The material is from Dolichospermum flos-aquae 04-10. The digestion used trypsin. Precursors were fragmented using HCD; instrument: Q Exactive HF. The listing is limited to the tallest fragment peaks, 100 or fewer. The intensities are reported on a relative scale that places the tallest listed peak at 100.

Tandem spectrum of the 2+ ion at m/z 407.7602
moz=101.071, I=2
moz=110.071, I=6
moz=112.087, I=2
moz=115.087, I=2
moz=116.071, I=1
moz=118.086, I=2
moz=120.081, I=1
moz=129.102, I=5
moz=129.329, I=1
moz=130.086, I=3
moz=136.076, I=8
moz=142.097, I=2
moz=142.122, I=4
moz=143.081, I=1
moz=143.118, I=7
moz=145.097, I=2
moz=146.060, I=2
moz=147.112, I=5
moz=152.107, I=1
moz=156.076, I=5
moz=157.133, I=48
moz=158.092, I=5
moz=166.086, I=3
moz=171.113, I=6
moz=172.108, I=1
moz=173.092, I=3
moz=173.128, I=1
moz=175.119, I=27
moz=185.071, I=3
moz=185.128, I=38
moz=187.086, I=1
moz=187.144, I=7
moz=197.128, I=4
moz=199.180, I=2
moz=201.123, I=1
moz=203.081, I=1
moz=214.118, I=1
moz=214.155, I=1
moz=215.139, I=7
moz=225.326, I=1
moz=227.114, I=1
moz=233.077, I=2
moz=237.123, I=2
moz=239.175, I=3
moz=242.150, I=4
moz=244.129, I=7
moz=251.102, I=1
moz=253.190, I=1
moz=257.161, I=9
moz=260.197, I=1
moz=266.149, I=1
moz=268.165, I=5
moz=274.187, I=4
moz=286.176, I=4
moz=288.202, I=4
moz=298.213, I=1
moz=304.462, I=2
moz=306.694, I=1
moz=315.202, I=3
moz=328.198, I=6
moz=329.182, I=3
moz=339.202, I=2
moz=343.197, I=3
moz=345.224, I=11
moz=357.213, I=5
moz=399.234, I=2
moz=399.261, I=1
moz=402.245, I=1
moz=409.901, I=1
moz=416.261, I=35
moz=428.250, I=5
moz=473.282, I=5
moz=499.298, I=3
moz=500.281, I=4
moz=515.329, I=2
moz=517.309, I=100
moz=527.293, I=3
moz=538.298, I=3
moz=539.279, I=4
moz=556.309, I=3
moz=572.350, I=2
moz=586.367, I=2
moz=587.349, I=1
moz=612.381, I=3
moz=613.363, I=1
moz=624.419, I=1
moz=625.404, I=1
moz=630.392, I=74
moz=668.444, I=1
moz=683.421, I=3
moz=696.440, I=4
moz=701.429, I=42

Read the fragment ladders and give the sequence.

Since the precursor at m/z 407.7602 has charge 2+, its neutral mass is 813.506 Da.

y series read C-terminus first; origin at water plus a proton (19.018):
y1 175.119: +156.101 = R
y2 274.187: +99.068 = V
y3 345.224: +71.037 = A
y4 416.261: +71.037 = A
y5 517.309: +101.048 = T
y6 630.392: +113.083 = L/I
y7 701.429: +71.037 = A
From the final y ion to the full peptide (MH+): 113.08 = L/I

Here is the b series, read from the N-terminus and starting from a proton (1.007):
b2 185.128: +184.121 = a mass that would fit A + L/I
b3 298.213: +113.085 = L/I
b4 399.261: +101.048 = T

Matched to LAITAAVR, 813.507 Da calc. Note that the steps do not separate L from I.

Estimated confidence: 99%
Explained peaks:
112.087	immonium R-NH3
115.087	internal AA-CO
143.081	internal AA
143.118	internal AV-CO
145.097	internal TA-CO
157.133	a2
158.092	y1-NH3
171.113	internal AV
173.092	internal TA
175.119	y1
185.128	b2
187.144	internal IT-CO
197.128	internal IT-H2O
215.139	internal IT
242.150	internal AAV
244.129	internal TAA
257.161	y2-NH3
268.165	internal AIT-H2O
274.187	y2
286.176	internal AIT
298.213	b3
306.694	y6-H2O++
328.198	y3-NH3
343.197	internal TAAV
345.224	y3
357.213	internal AITA
399.234	y4-NH3
399.261	b4
416.261	y4
499.298	y5-H2O
500.281	y5-NH3
517.309	y5
612.381	y6-H2O
613.363	y6-NH3
630.392	y6
683.421	y7-H2O
701.429	y7